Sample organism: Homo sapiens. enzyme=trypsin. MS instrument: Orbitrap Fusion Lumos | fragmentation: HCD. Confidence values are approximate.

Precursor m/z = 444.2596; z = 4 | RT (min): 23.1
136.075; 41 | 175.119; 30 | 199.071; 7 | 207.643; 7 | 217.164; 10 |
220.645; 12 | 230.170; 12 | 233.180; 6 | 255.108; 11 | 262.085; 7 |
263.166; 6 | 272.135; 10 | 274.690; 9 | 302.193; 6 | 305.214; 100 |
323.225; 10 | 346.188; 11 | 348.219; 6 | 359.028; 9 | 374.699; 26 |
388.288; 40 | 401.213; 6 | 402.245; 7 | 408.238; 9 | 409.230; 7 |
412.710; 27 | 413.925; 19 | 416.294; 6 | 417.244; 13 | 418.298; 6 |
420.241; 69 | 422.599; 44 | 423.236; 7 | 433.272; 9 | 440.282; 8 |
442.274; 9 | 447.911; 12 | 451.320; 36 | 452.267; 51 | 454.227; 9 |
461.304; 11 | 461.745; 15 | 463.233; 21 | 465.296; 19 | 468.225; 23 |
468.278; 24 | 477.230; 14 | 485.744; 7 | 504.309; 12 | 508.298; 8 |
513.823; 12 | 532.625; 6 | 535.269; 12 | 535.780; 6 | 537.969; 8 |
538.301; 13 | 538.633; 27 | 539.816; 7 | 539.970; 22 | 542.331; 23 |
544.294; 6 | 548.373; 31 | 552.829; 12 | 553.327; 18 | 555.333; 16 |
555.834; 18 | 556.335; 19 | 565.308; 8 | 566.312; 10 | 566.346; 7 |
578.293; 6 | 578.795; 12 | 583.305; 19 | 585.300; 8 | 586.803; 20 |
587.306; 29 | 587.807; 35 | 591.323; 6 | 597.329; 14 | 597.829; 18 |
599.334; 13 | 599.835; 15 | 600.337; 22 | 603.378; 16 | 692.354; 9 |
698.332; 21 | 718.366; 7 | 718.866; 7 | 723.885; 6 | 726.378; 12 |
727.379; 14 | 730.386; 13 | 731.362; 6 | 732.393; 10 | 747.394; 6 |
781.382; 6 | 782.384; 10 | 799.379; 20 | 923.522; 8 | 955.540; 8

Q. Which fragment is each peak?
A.
y1	451.320
y2	548.373
y2++	274.690
y5++	465.296
y6++	513.823
y7++	542.331
y8+++	413.925
y9+++	452.267
b1	420.241
b2	535.269
b3++	346.188
b4++	374.699
b7++	535.780
b4-H2O	730.386
b4-NH3	731.362
internal-RGPP	408.238
tag ion	305.214

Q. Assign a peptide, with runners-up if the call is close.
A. [+304.2071]-DDRGPPQRPK[+304.2071] (very strong, 99%)

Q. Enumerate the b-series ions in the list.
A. b1, b2, b3, b4 and b7.

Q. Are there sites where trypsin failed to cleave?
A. The enzyme failed to cut after R3, giving a count of 1.

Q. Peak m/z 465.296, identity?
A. What appears at m/z 465.296 is y5++, namely the last 5 residues (PQRPK), charge 2+.